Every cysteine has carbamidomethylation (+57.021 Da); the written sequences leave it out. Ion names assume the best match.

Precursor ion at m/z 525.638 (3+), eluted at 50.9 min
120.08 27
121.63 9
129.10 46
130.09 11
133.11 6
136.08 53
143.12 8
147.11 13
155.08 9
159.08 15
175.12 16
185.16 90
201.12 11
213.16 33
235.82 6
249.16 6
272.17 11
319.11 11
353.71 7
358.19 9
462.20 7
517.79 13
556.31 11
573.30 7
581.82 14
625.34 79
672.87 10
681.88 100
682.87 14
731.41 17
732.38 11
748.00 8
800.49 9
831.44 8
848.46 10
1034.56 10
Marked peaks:
120.08 → immonium F
175.12 → y1
185.16 → a2
201.12 → int LS
213.16 → b2
272.17 → y2
517.79 → y9++
573.30 → y10-NH3++
581.82 → y10++
625.34 → y11++
672.87 → y12-H2O++
681.88 → y12++
731.41 → y13++
732.38 → y6-NH3
831.44 → y7-NH3
848.46 → y7
1034.56 → y9
Top hit: LVLSQSVVSSFRPR
Reliability: 0.99
Modifications: none
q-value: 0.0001

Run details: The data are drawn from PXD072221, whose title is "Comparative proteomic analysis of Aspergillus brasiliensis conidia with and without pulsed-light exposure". The sample was obtained from Aspergillus brasiliensis CBS 101740. Peptides were produced with trypsin as the protease. Analysis was carried out on Q Exactive HF.